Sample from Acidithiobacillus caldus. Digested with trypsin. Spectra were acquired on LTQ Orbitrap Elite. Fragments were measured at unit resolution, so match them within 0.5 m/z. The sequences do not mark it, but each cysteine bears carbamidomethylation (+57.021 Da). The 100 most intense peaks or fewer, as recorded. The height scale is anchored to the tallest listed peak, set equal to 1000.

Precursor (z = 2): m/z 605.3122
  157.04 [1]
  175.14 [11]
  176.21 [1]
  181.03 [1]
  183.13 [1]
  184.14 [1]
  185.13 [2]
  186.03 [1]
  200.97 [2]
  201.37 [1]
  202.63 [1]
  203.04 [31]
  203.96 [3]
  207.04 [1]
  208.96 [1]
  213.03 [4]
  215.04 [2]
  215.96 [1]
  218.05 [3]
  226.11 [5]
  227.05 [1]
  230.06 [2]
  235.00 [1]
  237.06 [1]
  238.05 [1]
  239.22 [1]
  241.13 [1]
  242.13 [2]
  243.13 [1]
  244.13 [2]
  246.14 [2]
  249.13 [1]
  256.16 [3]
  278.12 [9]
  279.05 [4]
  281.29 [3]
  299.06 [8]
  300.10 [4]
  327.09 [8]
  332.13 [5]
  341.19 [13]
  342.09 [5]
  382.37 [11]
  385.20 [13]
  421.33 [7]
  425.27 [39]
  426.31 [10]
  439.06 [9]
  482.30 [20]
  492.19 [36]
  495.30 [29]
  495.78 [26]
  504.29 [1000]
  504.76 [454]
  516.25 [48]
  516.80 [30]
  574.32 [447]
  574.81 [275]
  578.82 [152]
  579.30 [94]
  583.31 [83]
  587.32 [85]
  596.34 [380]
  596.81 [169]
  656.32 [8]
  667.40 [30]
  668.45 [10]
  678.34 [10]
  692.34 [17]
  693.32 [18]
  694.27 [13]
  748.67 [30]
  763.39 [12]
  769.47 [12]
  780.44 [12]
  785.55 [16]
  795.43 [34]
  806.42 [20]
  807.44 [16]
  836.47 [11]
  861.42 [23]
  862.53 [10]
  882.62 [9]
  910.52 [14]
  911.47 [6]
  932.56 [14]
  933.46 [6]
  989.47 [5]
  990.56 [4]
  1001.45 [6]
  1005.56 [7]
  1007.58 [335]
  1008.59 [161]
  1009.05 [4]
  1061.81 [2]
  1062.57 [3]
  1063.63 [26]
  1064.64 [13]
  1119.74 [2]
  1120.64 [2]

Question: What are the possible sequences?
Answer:
  TTPDKLEFMK (prob. 0.99)

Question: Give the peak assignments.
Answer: 504.29 [y8^2], 596.34 [parent-H2O^2], 1007.58 [y8], 1008.59 [y8 13C], 425.27 [y3], 795.43 [y6], 203.04 [b2], 667.40 [y5], 495.30 [y8-H2O^2], 1063.63 [b9], 1064.64 [b9 13C], 426.31 [y3 13C], 668.45 [y5 13C]

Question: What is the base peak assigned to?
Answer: For m/z 504.29, the assignment is y8^2: the last 8 residues (PDKLEFMK), charge 2+.

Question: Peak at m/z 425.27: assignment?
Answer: The ion y3 gives the peak at m/z 425.27; it corresponds to the last 3 residues (FMK), charge 1+.